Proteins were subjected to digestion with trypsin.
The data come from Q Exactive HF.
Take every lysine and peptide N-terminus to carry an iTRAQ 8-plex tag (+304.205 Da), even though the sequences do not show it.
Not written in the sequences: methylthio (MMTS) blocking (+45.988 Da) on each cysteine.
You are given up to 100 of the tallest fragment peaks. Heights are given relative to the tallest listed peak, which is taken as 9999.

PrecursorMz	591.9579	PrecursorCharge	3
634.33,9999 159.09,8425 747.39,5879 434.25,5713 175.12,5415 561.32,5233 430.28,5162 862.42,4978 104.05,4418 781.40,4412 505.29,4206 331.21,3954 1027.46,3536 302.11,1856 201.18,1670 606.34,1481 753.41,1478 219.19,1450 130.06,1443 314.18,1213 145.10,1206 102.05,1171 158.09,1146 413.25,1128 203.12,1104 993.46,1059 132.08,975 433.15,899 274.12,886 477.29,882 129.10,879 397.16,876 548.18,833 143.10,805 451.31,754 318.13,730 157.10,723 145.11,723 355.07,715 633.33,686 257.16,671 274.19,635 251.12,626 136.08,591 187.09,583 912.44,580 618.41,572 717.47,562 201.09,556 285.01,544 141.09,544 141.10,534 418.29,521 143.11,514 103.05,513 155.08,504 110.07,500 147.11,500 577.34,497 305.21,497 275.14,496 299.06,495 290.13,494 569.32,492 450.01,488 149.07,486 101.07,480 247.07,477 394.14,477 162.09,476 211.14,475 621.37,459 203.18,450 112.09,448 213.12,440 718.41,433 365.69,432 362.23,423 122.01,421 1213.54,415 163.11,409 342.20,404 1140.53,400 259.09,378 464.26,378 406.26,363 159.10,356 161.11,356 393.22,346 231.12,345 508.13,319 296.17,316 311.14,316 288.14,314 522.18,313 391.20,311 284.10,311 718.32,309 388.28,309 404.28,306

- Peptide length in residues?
  The peptide has 12 residues.

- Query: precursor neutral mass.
  Evaluating 3 × (m/z − 1.00728) gives 1772.852 Da.

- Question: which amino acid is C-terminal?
  R, arginine.

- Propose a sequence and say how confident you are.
  * EAEFMDWMVGVR [firm, 99%]

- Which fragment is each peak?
  imm. E 102.05
imm. M 104.05
imm. R-NH3 112.09
int VG-CO 129.10
int VG 157.10
y1-NH3 158.09
imm. W 159.09
y1 175.12
int AE 201.09
int MV-CO 203.12
int MV 231.12
int MD 247.07
y2-NH3 257.16
int DW-CO 274.12
y2 274.19
int MVG 288.14
int WM-CO 290.13
int DW 302.11
cleaved tag 305.21
y3-NH3 314.18
int WM 318.13
y3 331.21
y6-NH3²⁺ 365.69
int FMD 394.14
a1 406.26
y4-NH3 413.25
y4 430.28
int MDW 433.15
b1 434.25
a2 477.29
b2 505.29
y5 561.32
a3 606.34
b3 634.33
y6 747.39
a4 753.41
b4 781.40
y7 862.42
b5 912.44
y8 993.46
b6 1027.46
y9 1140.53
b7 1213.54

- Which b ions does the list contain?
  b1, b2, b3, b4, b5, b6 and b7.

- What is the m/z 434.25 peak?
  m/z 434.25, ion b1, the first residue (E), charge 1+.